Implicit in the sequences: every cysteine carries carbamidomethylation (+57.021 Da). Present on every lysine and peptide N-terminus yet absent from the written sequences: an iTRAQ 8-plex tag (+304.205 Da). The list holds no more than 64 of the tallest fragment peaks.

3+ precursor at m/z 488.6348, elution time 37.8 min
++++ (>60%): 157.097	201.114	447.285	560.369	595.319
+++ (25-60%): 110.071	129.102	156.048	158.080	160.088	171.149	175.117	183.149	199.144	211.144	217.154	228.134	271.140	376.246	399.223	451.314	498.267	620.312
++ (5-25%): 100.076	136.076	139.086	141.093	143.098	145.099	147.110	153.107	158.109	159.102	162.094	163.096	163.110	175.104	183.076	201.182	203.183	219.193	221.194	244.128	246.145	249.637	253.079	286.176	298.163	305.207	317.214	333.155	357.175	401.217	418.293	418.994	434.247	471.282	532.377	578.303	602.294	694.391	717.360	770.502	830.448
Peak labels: y1+ at 175.117, y3++ at 201.114, y4++ at 249.637, y5++ at 298.163, b1+ at 376.246, y3+ at 401.217, b2+ at 447.285, y4+ at 498.267, a3+ at 532.377, b3+ at 560.369, y5-NH3+ at 578.303, y5+ at 595.319, y6+ at 694.391, b5+ at 770.502
Candidates:
1. AAIPIVPPPER [confident]
Mods: only the fixed ones
Precursor error: +0.8 ppm
Share of listed intensity explained: 30%
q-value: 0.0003
From protein: Protein CASC3 (C7M84_022640, A0A3R7PET7)
Position in protein: 598-608
Organism: Penaeus vannamei
Precursor neutral mass: 1462.883 Da
Order taken from the database: P4-I5, P9-E10

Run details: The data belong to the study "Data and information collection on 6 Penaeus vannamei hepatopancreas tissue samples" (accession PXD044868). organism=Penaeus vannamei. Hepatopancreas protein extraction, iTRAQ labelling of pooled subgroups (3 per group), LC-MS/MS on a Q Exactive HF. Sample conditions: material: hepatopancreas; treatment: white spot syndrome virus infection; time: 12 h post infection. Peptides were produced with trypsin as the protease. Measured on Q Exactive HF.